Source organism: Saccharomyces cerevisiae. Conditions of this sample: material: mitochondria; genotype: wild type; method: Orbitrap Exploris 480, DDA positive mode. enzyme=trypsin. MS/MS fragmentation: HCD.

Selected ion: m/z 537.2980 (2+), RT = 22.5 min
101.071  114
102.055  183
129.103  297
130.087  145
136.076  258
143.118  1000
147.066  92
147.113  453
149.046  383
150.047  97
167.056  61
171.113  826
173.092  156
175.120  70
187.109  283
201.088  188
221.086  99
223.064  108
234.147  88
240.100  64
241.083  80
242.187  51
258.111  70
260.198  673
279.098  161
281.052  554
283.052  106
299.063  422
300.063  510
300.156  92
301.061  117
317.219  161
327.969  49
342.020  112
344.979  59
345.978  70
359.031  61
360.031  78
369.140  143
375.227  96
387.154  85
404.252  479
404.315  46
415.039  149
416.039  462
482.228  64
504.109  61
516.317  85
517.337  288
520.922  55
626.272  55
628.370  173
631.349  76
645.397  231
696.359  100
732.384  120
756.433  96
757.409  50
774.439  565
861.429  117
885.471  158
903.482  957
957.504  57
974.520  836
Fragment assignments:
m/z 143.118: a2
m/z 903.482: y8
m/z 974.520: y9
m/z 171.113: b2
m/z 260.198: y2
m/z 774.439: y7
m/z 404.252: y4
m/z 147.113: y1
m/z 129.103: y1-H2O
m/z 517.337: y5
m/z 645.397: y6
m/z 201.088: internal AE
m/z 102.055: imm(E)
m/z 628.370: y6-NH3
m/z 317.219: y3
m/z 885.471: y8-H2O
m/z 173.092: internal AE-CO
m/z 130.087: y1-NH3
m/z 369.140: internal EEQ-H2O
m/z 101.071: imm(Q)
m/z 756.433: y7-H2O
m/z 300.156: b3
m/z 387.154: internal EEQ
m/z 258.111: internal EQ
m/z 240.100: internal EQ-H2O
m/z 242.187: y2-H2O
m/z 757.409: y7-NH3
What it could be: {"VAEEQLSGIK": 0.99}
Formula: C46H80N12O17
Calculated mass: 1072.5764 Da
Intensity explained: 61%
Cleavages seen: 9 of 9
Taxon: Saccharomyces cerevisiae
Stretches of unproven order: none